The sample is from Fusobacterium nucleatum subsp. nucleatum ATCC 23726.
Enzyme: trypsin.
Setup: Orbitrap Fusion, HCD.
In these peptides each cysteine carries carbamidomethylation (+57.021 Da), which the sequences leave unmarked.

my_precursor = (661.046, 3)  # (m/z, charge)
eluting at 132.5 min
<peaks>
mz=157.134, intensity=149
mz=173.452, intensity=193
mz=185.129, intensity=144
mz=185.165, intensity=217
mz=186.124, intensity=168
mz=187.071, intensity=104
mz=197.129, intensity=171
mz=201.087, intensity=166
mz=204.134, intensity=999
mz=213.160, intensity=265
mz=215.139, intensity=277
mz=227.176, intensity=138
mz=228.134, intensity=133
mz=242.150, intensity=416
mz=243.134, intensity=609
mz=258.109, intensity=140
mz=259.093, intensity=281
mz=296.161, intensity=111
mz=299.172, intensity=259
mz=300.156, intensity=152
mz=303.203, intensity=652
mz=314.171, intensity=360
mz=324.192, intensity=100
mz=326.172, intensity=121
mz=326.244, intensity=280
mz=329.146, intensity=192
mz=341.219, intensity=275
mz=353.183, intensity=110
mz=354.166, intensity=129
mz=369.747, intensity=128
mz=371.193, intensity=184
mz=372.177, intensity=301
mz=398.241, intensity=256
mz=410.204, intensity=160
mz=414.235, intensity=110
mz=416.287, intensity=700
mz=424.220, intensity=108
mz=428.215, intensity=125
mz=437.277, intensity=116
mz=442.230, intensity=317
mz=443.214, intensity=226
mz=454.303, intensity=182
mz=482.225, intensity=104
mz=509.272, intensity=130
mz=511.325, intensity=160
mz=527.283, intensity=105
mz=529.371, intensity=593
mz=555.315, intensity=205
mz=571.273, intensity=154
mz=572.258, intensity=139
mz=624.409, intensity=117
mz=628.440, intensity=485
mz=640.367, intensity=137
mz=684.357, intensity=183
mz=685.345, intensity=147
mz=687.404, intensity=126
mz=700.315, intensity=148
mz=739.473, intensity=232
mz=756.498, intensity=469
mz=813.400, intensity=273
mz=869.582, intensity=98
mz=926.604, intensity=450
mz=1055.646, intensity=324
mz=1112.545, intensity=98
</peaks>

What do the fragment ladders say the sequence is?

For the precursor at m/z 661.046 in charge state 3+, the neutral mass is 1980.116 Da.

y ladder as read from the C-terminus, with water plus a proton (19.018) as the base:
y2 204.134: +185.116 = a mass that would fit G + K
y3 303.203: +99.069 = V
y4 416.287: +113.084 = L/I
y5 529.371: +113.084 = L/I
y6 628.440: +99.069 = V
y7 756.498: +128.058 = Q
y8 869.582: +113.084 = L/I
y9 926.604: +57.022 = G
y10 1055.646: +129.042 = E
Between the last y ion and the whole peptide (MH+): 925.48 = a gap, left open

b series, read from the N-terminus, beginning at a proton (1.007):
b? 242.150: +241.143 = a mass that would fit L/I + Q
b? 371.193: +129.043 = E
b? 442.230: +71.037 = A
b? 555.315: +113.085 = L/I
b? 684.357: +129.042 = E
b? 813.400: +129.043 = E
b? 1112.545: +299.145 = a mass that would fit L/I + W

Joining the ladders at b 813.400 and y 1055.646: 113.08 = L/I

These steps get as far as (241.143 Da)EALEELEGLQVLLV(185.116 Da), leaving the gaps open. L is written for L/I.

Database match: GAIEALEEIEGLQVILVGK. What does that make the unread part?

GAI weighs 241.143, for the gap of 241.143.
GK weighs 185.116, for the gap of 185.116.
Calculated mass 1980.114 Da; observed 1980.116 Da.

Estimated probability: 99%
Ions assigned: 157.134 (AI-CO internal), 185.129 (AI internal), 185.165 (VI-CO internal), 186.124 (y2-H2O), 187.071 (EG internal), 201.087 (EA internal), 204.134 (y2), 213.160 (VI internal), 215.139 (IE-CO internal), 227.176 (IL internal), 228.134 (QV internal), 242.150 (b3), 243.134 (IE internal), 259.093 (EE internal), 296.161 (AIE-H2O internal), 299.172 (GLQ internal), 300.156 (IEG internal), 303.203 (y3), 314.171 (AIE internal), 326.244 (VIL internal), 341.219 (LQV internal), 353.183 (b4-H2O), 354.166 (LEE-H2O internal), 371.193 (b4), 372.177 (LEE internal), 398.241 (GLQV internal), 414.235 (a5), 416.287 (y4), 424.220 (b5-H2O), 428.215 (EGLQ internal), 442.230 (b5), 443.214 (EALE internal), 454.303 (LQVI internal), 529.371 (y5), 555.315 (b6), 628.440 (y6), 684.357 (b7), 739.473 (y7-NH3), 756.498 (y7), 813.400 (b8), 869.582 (y8), 926.604 (y9), 1055.646 (y10), 1112.545 (b11)